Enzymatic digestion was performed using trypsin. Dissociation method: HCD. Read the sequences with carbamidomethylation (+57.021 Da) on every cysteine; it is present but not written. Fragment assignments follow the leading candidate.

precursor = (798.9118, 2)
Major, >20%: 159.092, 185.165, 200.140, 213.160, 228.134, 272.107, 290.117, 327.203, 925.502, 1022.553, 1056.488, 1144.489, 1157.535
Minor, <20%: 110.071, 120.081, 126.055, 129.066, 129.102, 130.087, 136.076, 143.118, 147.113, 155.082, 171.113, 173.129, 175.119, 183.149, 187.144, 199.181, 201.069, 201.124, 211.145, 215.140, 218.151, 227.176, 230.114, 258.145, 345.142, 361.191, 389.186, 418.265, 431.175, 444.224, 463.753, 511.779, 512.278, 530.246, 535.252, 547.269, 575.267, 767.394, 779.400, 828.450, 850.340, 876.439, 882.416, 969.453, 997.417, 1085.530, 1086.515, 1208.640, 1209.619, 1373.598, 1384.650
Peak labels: 147.113: y1+ | 218.151: y2+ | 418.265: y4+ | 767.394: y7+ | 882.416: y8+ | 969.453: y9+ | 1056.488: y10+ | 1157.535: y11+ | 1384.650: y13+ | 213.160: b2+ | 327.203: b3+ | 129.102: y1-H2O+ | 130.087: y1-NH3+ | 200.140: y2-H2O+ | 201.124: y2-NH3+ | 185.165: a2+ | 120.081: F immonium
Top hit: VLNLTSSDFSDSIAK [very high, 99%]
Chemical formula: C69H113N17O26; Theoretical neutral mass: 1595.8043 Da; Error: +3.0 ppm; Explained intensity: 33%; Order not shown by the fragments: V1-L2, F9-D11, S12-I13